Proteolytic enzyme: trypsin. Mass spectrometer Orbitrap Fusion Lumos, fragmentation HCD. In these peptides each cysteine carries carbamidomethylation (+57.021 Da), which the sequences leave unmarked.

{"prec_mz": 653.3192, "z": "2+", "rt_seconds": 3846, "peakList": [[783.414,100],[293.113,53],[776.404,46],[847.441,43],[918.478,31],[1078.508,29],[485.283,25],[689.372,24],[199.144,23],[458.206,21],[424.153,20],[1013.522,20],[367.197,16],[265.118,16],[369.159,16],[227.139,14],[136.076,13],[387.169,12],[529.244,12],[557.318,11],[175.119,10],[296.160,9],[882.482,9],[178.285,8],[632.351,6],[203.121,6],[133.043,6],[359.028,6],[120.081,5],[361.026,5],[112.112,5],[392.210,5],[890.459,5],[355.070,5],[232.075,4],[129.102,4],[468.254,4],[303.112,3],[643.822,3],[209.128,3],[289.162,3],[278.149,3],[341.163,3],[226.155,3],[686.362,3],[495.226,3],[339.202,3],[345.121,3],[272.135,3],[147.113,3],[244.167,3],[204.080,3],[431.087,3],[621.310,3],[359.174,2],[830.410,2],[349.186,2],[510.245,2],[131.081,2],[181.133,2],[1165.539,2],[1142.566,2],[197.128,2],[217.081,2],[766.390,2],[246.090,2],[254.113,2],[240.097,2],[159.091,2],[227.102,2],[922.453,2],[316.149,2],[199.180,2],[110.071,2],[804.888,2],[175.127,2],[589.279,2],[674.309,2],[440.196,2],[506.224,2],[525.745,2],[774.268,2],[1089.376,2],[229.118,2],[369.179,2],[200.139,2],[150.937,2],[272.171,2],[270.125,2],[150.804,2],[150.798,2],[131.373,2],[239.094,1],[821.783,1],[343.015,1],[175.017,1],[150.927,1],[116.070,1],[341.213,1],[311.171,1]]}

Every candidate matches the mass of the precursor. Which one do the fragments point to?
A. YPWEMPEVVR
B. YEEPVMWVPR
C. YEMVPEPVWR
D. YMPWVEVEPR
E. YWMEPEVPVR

Candidate C.

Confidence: secure, 99%
Interpreted peaks: Y immonium = 136.08; W immonium = 159.09; y1 = 175.12; a2 = 265.12; b2 = 293.11; y6^2+ = 392.21; b3 = 424.15; y4 = 557.32; y5 = 686.36; y6-NH3 = 766.39; y6 = 783.41; y7 = 882.48; y8 = 1013.52; y9 = 1142.57